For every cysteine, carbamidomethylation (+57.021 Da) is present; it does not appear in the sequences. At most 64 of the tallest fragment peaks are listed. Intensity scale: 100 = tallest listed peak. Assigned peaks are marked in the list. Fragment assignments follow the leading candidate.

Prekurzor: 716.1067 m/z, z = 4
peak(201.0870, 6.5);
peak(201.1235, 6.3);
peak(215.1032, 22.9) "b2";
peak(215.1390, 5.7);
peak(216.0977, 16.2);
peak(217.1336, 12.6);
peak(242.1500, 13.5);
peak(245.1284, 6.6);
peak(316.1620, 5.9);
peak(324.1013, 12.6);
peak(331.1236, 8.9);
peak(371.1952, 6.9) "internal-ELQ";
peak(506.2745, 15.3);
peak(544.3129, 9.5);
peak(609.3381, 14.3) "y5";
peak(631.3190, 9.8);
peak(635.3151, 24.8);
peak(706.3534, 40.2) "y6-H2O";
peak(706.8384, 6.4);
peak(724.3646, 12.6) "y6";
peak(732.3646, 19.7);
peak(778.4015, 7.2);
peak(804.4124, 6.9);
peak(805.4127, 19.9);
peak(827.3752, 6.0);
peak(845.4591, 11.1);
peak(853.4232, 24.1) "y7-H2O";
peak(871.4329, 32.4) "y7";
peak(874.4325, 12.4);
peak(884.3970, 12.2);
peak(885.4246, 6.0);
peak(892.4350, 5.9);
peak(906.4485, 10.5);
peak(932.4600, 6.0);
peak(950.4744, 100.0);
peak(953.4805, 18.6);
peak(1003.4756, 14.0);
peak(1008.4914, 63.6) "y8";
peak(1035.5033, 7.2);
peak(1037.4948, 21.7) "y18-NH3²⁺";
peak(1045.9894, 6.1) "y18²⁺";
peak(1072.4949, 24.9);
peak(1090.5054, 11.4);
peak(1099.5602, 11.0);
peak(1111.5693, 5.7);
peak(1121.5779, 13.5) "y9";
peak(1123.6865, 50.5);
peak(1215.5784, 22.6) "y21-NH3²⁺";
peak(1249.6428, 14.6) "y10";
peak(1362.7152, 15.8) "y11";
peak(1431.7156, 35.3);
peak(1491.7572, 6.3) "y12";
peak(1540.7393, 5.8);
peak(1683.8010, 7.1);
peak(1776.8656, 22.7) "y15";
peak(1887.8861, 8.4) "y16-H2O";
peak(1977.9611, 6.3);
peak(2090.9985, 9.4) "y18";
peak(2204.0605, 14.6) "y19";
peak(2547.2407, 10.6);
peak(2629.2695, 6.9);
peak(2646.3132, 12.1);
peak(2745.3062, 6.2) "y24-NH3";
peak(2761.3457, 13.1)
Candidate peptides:
#1 VDVTDKLNAEGNNELQIHFDSAYLR (firm, 99%)
Molecular formula: C124H193N35O43 | Theoretical neutral mass: 2860.3992 Da | Share of listed intensity explained: 38% | Cleavages seen: 12 of 24 | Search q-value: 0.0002

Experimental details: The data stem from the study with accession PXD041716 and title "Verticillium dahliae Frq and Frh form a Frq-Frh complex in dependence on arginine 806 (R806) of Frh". The material is from Verticillium dahliae JR2. The proteins had been digested by trypsin. The peptides were measured on Q Exactive HF. Multiply charged fragments may be listed at their singly charged m/z, since the data were charge-deconvoluted.